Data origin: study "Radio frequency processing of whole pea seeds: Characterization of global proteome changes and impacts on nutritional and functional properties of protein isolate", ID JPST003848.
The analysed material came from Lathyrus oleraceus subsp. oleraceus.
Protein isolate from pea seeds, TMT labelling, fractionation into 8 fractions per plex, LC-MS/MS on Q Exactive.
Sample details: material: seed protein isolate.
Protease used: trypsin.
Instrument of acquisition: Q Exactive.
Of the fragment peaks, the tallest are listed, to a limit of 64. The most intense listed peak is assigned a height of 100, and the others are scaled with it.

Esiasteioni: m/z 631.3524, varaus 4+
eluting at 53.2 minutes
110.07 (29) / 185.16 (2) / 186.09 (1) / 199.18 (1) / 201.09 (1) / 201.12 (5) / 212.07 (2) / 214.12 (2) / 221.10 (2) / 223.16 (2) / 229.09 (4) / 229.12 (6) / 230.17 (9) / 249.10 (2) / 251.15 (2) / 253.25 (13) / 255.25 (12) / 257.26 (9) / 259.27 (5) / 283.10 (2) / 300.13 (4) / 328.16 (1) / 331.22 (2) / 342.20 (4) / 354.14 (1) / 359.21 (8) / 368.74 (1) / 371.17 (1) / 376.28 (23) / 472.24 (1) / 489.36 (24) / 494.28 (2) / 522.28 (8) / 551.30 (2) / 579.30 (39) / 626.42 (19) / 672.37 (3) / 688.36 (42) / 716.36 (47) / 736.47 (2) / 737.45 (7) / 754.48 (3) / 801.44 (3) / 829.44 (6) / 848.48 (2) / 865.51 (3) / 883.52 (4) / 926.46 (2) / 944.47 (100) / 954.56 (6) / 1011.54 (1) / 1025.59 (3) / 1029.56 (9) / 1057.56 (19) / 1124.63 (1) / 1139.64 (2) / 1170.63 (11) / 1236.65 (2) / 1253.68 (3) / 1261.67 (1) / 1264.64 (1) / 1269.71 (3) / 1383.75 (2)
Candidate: [+229.1629]-EYGHIDILVNNAAEQHLK[+229.1629], probability 0.99
PTMs: a TMT 6/10/11-plex tag on the N-terminus and a TMT 6/10/11-plex tag on K18
Theoretical neutral mass: 2521.3695 Da
Precursor error: +4.4 ppm
Intensity explained: 88%
Cleavages seen: 17 of 17
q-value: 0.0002
Organism: Pisum sativum
Order not fixed by the main ion series: none
Peak annotations:
110.07 → imm. H
186.09 → NA internal
201.09 → AE internal
201.12 → ID-CO internal
214.12 → VN internal
223.16 → HI-CO internal
229.09 → NN internal
229.12 → ID internal
230.17 → intact tag
251.15 → HI internal
300.13 → NNA internal
328.16 → VNN internal
331.22 → a1
342.20 → IDI internal
359.21 → b1
371.17 → NNAA internal
376.28 → y1
489.36 → y2
494.28 → a2
522.28 → b2
551.30 → a3
579.30 → b3
626.42 → y3
688.36 → a4
716.36 → b4
736.47 → y4-H2O
737.45 → y4-NH3
754.48 → y4
801.44 → a5
829.44 → b5
865.51 → y5-H2O
883.52 → y5
926.46 → b6-H2O
944.47 → b6
954.56 → y6
1025.59 → y7
1029.56 → a7
1057.56 → b7
1139.64 → y8
1170.63 → b8
1236.65 → y9-NH3
1253.68 → y9
1269.71 → b9
1383.75 → b10